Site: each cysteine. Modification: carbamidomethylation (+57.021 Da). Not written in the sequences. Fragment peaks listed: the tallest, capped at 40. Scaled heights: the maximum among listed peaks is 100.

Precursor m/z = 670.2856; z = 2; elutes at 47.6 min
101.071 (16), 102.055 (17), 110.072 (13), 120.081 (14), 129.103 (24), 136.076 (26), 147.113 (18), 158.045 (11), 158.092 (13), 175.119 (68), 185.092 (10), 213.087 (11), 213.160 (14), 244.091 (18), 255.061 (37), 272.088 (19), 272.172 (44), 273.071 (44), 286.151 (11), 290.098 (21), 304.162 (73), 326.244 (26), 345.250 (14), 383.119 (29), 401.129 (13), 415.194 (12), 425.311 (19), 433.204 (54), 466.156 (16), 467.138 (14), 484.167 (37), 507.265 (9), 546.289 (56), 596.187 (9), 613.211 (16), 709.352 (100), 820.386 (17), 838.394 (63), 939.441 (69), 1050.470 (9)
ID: [Formyl]-EDQTEYLEER, probability 0.90
Precursor mass error: -0.7 ppm
Intensity explained: 73%
Neutral mass: 1338.557 Da
Residues the ladder does not order: none
Fragment assignments:
101.071 16 imm Q
102.055 17 imm E
110.072 13 ?
120.081 14 ?
129.103 24 ?
136.076 26 imm Y
147.113 18 ?
158.045 11 b1
158.092 13 y1-17
175.119 68 y1
185.092 10 ?
213.087 11 ?
213.160 14 ?
244.091 18 int DQ
255.061 37 b2-18
272.088 19 ?
272.172 44 ?
273.071 44 b2
286.151 11 y2-18
290.098 21 ?
304.162 73 y2
326.244 26 ?
345.250 14 ?
383.119 29 b3-18
401.129 13 b3
415.194 12 y3-18
425.311 19 ?
433.204 54 y3
466.156 16 ?
467.138 14 ?
484.167 37 b4-18
507.265 9 ?
546.289 56 y4
596.187 9 ?
613.211 16 b5-18
709.352 100 y5
820.386 17 y6-18
838.394 63 y6
939.441 69 y7
1050.470 9 y8-17

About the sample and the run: The sample derives from Homo sapiens. Experimental condition: strain: VCaP; material: prostate cancer cell line. The digesting enzyme was trypsin. Instrument = Q Exactive Plus; fragmentation = HCD.